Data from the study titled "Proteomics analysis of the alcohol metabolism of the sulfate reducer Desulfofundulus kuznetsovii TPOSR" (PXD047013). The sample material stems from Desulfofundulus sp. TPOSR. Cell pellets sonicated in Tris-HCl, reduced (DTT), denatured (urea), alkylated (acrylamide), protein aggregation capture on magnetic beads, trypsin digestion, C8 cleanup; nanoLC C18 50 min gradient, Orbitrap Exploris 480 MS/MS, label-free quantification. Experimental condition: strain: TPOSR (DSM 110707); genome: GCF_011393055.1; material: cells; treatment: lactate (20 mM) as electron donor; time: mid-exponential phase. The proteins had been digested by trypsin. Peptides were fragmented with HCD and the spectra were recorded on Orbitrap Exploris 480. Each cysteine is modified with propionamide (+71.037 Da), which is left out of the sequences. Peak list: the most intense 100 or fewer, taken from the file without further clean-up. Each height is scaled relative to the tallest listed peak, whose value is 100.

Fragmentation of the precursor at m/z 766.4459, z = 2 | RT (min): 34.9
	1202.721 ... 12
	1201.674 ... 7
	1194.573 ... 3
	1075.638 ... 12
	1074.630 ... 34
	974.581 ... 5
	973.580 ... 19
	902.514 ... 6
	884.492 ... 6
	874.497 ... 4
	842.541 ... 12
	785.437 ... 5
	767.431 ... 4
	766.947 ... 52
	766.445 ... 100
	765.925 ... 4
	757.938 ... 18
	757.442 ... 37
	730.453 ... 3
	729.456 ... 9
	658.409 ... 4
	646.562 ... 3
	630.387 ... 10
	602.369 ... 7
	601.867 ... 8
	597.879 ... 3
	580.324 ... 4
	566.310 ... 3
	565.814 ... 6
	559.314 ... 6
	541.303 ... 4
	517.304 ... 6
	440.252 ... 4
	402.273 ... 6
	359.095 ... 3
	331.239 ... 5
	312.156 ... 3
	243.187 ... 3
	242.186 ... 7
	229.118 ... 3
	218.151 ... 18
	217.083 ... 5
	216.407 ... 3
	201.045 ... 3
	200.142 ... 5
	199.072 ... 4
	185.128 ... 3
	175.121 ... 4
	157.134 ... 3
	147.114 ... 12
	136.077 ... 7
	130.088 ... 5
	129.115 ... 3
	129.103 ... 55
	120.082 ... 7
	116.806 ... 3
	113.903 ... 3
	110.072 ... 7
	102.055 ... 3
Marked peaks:
766.445: precursor^2
129.103: y1-18
766.947: precursor^2 iso1
757.442: precursor-18^2
1074.630: y10
973.580: y9
218.151: y2
757.938: precursor-18^2 iso1
1075.638: y10 iso1
842.541: y8
147.114: y1
1202.721: y11
630.387: y6
729.456: y7
601.867: y11^2
602.369: y11^2 iso1
242.186: LK internal
884.492: b8-18
402.273: y4
559.314: b5
517.304: y5
565.814: b10^2
902.514: b8
974.581: y9 iso1
200.142: y2-18
217.083: b2
331.239: y3
130.088: y1-17
199.072: b2-18
440.252: b4-18
658.409: y12^2
541.303: b5-18
229.118: LD internal
730.453: y7 iso1
312.156: b3-18
102.055: a1
Sequences that fit:
1. ESLKTMLVLDAIAK [near certain, 99%]
Modifications: none
Elemental formula: C68H122N16O21S
Theoretical neutral mass: 1530.8691 Da
Mass error: +5.3 ppm
Explained intensity: 85%
From protein: Trigger factor (tig, A0A1M6IYP4)
Location: 354-367
Neutral mass: 1530.877 Da
Order not fixed by the main ion series: E1-S2